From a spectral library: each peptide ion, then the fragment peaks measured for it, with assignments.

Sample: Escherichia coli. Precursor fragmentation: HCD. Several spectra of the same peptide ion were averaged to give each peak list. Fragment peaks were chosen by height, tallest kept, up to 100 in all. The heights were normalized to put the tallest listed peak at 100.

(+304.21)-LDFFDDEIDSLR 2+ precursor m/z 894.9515
(110.073 100);(201.185 93);
(175.121 80) = y1;(418.298 78) = b1;
(375.239 72) = y3;(219.196 71);
(183.151 64);(338.186 62);
(136.077 55);(305.212 48) = tag ion;
(533.326 45) = b2;(211.146 43);
(323.224 42);(147.110 41);
(145.102 39);(489.336 37);
(159.093 36);(451.320 36);
(141.104 35);(143.101 33);
(542.295 33);(203.185 31);
(166.104 30);(205.192 30);
(101.072 30);(1485.707 29);
(732.394 29) = y6;(602.422 28);
(1484.714 27);(139.088 27);
(775.420 26);(163.113 24);
(145.111 24);(201.126 24);
(379.211 24);(892.434 23);
(163.099 22);(1256.594 22) = y10;
(102.056 22) = immonium E;(223.203 21);
(847.417 21) = y7;(259.096 21);
(221.197 21);(158.094 21) = y1-17;
(141.094 20);(604.360 19);
(226.121 19);(215.141 19);
(428.240 18);(161.113 18);
(197.130 18);(371.216 17);
(165.119 17);(1371.601 16) = y11;
(149.118 15);(169.135 15);
(104.054 14);(157.098 14);
(390.305 13) = a1;(129.067 13);
(173.130 13);(200.141 12);
(304.232 12);(169.099 12);
(298.142 12);(199.110 12);
(185.112 12);(404.283 12);
(229.120 12);(212.105 12);
(183.116 12);(185.094 12);
(680.397 11) = b3;(155.083 11);
(159.105 11);(130.066 11);
(701.489 11);(790.458 11);
(1134.563 11);(227.105 11);
(159.078 10);(171.114 10);
(734.411 10);(261.102 10);
(1005.520 10);(217.137 10);
(213.089 10);(904.457 10);
(162.096 10);(733.917 10);
(440.282 10);(255.088 9);
(962.449 9) = y8;(143.111 9);
(433.273 9);(129.104 9);
(217.084 9);(963.470 9);
(245.079 9);(1124.590 9)
Probability: 99%

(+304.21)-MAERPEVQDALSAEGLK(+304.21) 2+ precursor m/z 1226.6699
(201.185 100);(451.320 97) = y1;
(1360.691 85) = b9;(219.195 74);
(2148.152 72);(205.192 42);
(621.427 41) = y3;(436.253 34) = b1;
(203.185 31);(147.110 30);
(1117.590 29) = b7;(145.101 29);
(305.213 25) = tag ion;(143.101 25);
(1092.669 24) = y8;(1831.938 23) = b14;
(223.203 23);(792.438 23) = b4;
(221.197 23);(139.088 22);
(2131.135 21);(149.118 21);
(145.112 20);(1975.068 19) = a16 isotope;
(636.334 19) = b3;(1217.680 18) = parent-18^2;
(945.474 18) = b15^2 isotope;(750.464 17) = y4;
(1974.032 17) = a16;(2003.045 17) = b16 isotope;
(1018.544 17) = b6;(716.372 17) = b10^2;
(2021.068 17);(807.431 16) = b12-18^2;
(680.850 15) = b9^2;(507.292 15) = b2;
(2234.171 14);(136.355 14);
(141.104 14);(141.095 14);
(2235.140 13);(2002.022 13) = b16;
(772.914 13) = b11^2;(1516.817 13) = a11;
(916.470 12) = b14^2;(2132.105 12);
(775.418 12) = b4-17;(1432.721 12) = b10 isotope;
(251.145 12);(816.432 12) = b12^2;
(188.113 12);(908.539 12) = y6;
(2020.030 12);(944.982 12) = b15^2;
(2022.039 12);(564.407 11) = y2;
(1976.001 11);(1803.914 11) = a14;
(1001.520 11) = b16^2;(1431.723 11) = b10;
(1888.919 11) = b15;(1544.801 11) = b11;
(2310.190 10);(1116.080 10);
(821.510 10) = y5;(163.113 9);
(233.134 9);(136.300 9);
(161.112 9);(843.450 9) = b13-17^2;
(1675.895 9);(136.411 9);
(1703.889 9);(2231.103 9);
(1344.669 8);(909.530 8) = y6 isotope;
(1631.837 8) = b12;(2309.260 8);
(1288.703 8);(1614.841 8) = b12-17;
(2130.123 7);(842.943 5) = b13-18^2;
(1109.080 5);(408.260 5) = a1;
(1115.580 5);(129.104 5);
(2004.017 5) = b16 2nd isotope;(2307.237 5);
(2311.229 5);(143.112 5);
(1632.862 5) = b12 isotope;(165.120 4);
(1219.658 4);(935.975 4) = b15-18^2;
(2236.105 4);(1066.572 4);
(2293.186 4);(157.099 4);
(1889.957 4);(130.088 4)
Probability: 99%

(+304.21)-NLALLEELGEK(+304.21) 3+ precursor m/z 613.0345
(716.461 100) = b4;(603.376 95) = b3;
(451.317 81) = y1;(637.381 75) = y3;
(201.184 72);(102.056 70) = immonium E;
(477.260 68);(219.194 56);
(788.408 49);(806.419 42);
(532.339 42) = b2;(166.102 38);
(719.386 38);(590.344 37);
(419.254 35) = b1;(305.210 32) = tag ion;
(243.134 29);(829.545 27) = b5;
(259.093 24);(819.489 23);
(302.191 22);(1087.626 22) = b7;
(958.585 22) = b6;(145.100 21);
(223.201 21);(508.339 19);
(205.191 19);(147.108 18);
(619.374 17) = y3-18;(163.099 17);
(580.358 17) = y2;(221.195 17);
(203.184 16);(704.463 16);
(172.097 16);(200.093 16);
(215.140 16);(141.103 16);
(887.474 16);(143.100 15);
(149.117 15);(358.735 14);
(145.111 14);(905.486 14);
(163.112 14);(750.464 13) = y4;
(229.118 13);(394.708 13);
(139.087 13);(136.076 12);
(157.098 12);(201.124 11);
(410.248 11);(504.345 11) = a2;
(188.112 11);(129.103 11);
(820.482 11);(165.118 11);
(160.089 10);(141.094 10);
(591.362 10);(199.073 10);
(362.232 10);(158.082 10);
(153.109 10);(101.072 10);
(241.083 9);(357.069 9);
(932.569 9);(271.129 9);
(159.114 9);(688.459 9) = a4;
(175.119 8);(186.088 8);
(161.111 8);(233.132 8);
(187.072 8);(879.503 8) = y5;
(562.343 8) = y2-18;(181.061 7);
(162.095 7);(344.165 7);
(202.184 7);(877.486 7);
(575.373 7);(352.734 7);
(104.053 7);(323.221 6);
(204.106 6);(372.176 6) = internal-LEE;
(199.181 6);(197.128 6);
(159.104 6);(143.111 6);
(360.196 6);(187.108 6);
(266.673 6);(227.176 6);
(671.859 6);(356.071 6)
Probability: 99%

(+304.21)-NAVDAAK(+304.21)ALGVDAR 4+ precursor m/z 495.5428
(246.157 100) = y2;(223.109 94);
(110.072 92);(166.102 88);
(419.254 84) = b1;(490.291 83) = b2;
(201.184 57);(451.318 50);
(136.076 50);(219.194 46);
(153.109 42);(163.098 39);
(305.210 38) = tag ion;(175.120 35) = y1;
(517.276 35) = y5;(704.388 27) = b4;
(183.150 27);(323.222 27);
(259.094 24);(205.191 23);
(147.109 21);(145.101 20);
(178.087 20);(462.296 19) = a2;
(326.173 19);(701.389 18) = y7;
(143.100 18);(203.185 17);
(162.095 17);(158.093 17) = y1-17;
(223.202 16);(139.087 16);
(695.902 16) = y11^2;(149.117 15);
(163.112 15);(221.195 14);
(165.118 14);(630.361 14) = y6;
(160.089 14);(158.082 14);
(141.103 13);(187.072 12);
(141.094 12);(129.103 12);
(564.404 12);(322.189 11);
(157.098 11);(102.056 11);
(130.066 11);(145.110 11);
(161.111 10);(215.103 10);
(160.077 10);(159.078 10);
(211.145 10);(245.649 9);
(388.284 9);(159.104 9);
(104.053 9);(639.887 8) = b7^2;
(272.674 8);(101.072 8);
(157.134 7);(376.248 7);
(638.389 7) = y10^2;(159.092 7);
(589.359 7) = b3;(440.280 7);
(579.335 7);(418.296 7);
(255.088 7);(174.132 6);
(775.422 6) = b5;(434.252 6);
(186.124 6);(361.186 6) = y3;
(648.362 5);(567.352 5) = y8^2;
(229.128 5) = y2-17;(257.094 5);
(1086.594 5);(690.404 5) = internal-DAAK(+304.21);
(461.301 5);(602.867 5) = y9^2;
(261.101 5);(272.125 5) = internal-GVD;
(171.113 4);(210.130 4);
(183.114 4);(166.062 4);
(143.111 3);(504.345 3);
(187.108 3);(155.082 3);
(207.128 3);(130.087 2);
(128.071 2);(176.115 2);
(487.318 2);(173.111 2)
Probability: 99%

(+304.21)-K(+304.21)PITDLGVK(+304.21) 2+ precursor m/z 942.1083
(737.510 100) = b1;(201.184 62);
(451.317 49) = y1;(219.194 47);
(1146.705 44) = y8;(305.211 31) = tag ion;
(1579.009 31);(145.101 28);
(143.100 26);(147.109 24);
(205.191 23);(720.492 21) = y4;
(203.184 19);(139.087 18);
(833.019 18);(145.110 17);
(149.117 17);(223.202 17);
(519.328 16);(166.102 15);
(141.094 15);(607.408 14) = y3;
(221.195 14);(141.103 13);
(709.515 12) = a1;(667.419 11) = b7^2;
(163.112 10);(736.507 10);
(1360.825 9);(582.365 9) = b5^2;
(143.110 9);(163.098 9);
(1163.717 9) = b5;(304.229 8);
(161.111 8);(388.284 8);
(323.222 7);(550.385 7) = y2;
(157.098 7);(165.118 7);
(175.120 7);(369.258 7);
(188.111 6);(936.560 6) = y6;
(842.498 6);(159.105 6);
(515.310 6);(832.511 6);
(1432.888 5) = b8;(834.012 5);
(1128.686 5) = y8-18;(427.220 5) = internal-PITD;
(1333.827 5) = b7;(831.002 4);
(1665.023 4);(835.519 4) = y5;
(110.072 4);(928.527 4);
(947.649 4) = b3;(188.152 4);
(1274.789 4);(517.315 4);
(537.335 4);(1446.831 3);
(1145.691 3);(945.540 3);
(101.088 3);(1450.899 3);
(129.103 3);(716.953 3) = b8^2;
(1741.087 3);(183.150 3);
(187.128 3);(105.095 3);
(160.088 3);(104.735 2);
(924.511 2);(322.236 2);
(170.100 2);(696.397 2);
(127.413 2);(158.082 2);
(162.096 2);(233.133 2);
(1722.074 2);(259.095 2);
(104.679 2);(1359.805 2);
(215.122 2);(859.519 2);
(1049.652 1) = y7;(211.145 1);
(192.160 1);(540.308 1) = internal-PITDL;
(127.524 1);(733.447 1);
(144.106 1)
Probability: 99%